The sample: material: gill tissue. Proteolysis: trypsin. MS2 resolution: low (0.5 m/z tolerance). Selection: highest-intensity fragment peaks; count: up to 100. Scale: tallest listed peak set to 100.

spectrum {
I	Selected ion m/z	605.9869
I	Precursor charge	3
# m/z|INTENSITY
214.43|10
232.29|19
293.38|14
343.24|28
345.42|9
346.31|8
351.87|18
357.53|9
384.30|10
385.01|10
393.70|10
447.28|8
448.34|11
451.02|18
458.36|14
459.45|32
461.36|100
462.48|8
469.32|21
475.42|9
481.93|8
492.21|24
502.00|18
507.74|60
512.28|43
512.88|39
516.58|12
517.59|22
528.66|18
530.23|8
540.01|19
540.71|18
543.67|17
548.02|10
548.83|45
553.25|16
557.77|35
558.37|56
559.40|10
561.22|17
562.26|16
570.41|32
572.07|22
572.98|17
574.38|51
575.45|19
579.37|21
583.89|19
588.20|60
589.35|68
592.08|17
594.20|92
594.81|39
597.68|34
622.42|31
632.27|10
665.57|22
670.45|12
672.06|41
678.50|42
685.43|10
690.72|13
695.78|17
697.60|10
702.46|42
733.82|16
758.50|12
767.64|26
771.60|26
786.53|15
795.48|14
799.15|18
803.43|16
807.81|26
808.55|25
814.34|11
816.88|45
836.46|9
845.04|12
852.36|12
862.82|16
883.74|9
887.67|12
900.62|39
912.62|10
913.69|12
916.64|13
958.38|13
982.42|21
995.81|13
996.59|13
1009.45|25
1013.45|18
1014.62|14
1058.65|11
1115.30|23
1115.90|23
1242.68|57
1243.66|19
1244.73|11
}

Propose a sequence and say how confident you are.
LAGTDLTLDLTQIDNGR - 0.99

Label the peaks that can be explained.
232.29: y2; 461.36: y4; 574.38: y5; 702.46: y6; 803.43: y7; 916.64: y8; 516.58: y9^2; 816.88: y15^2; 343.24: b4; 458.36: b5; 900.62: b9; 451.02: b9^2; 507.74: b10^2; 557.77: b11^2; 1242.68: b12; 678.50: b13^2; 685.43: y6-NH3; 548.83: b11-H2O^2; 462.48: y4+i; 575.45: y5+i; 1243.66: b12+i

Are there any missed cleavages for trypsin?
None.

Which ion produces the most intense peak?
The peak at m/z 461.36 belongs to y4, i.e. the last 4 residues (DNGR), charge 1+.

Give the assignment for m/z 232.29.
The peak at m/z 232.29 belongs to y2, i.e. the last 2 residues (GR), charge 1+.